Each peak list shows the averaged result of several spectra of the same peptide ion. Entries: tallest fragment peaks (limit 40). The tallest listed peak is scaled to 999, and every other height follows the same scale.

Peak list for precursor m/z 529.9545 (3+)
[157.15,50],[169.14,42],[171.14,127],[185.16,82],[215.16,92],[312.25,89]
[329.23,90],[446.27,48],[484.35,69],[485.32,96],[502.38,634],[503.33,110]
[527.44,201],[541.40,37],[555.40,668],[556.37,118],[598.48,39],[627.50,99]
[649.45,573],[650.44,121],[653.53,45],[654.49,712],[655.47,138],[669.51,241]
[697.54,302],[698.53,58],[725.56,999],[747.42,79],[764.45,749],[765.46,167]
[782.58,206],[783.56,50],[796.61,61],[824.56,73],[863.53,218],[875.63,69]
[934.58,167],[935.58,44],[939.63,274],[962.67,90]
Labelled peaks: y5 at 502.38; y6 +F at 649.45; y7 +D at 764.45; y8 +V at 863.53; y9 +A at 934.58; b3 +GRD at 329.23; b5 +LL at 555.40; b6 +V at 654.49; b7 +A at 725.56; b8 +V at 824.56; b9 +D at 939.63; y5-18 at 484.35; y5-17 at 485.32; y7-17 at 747.42; b3-17 at 312.25; a5 at 527.44; y5+i at 503.33; b5+i at 556.37; y6+i at 650.44; b6+i at 655.47; y7+i at 765.46; y9+i at 935.58
Peptide matches:
1. GRDLLVAVDFGPNSK	0.99
Modified residues: none | Intensity explained: 79%

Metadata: Organism(s): Zea mays. Frag. method: HCD. Fragment masses are of low resolution, good to about 0.5 m/z.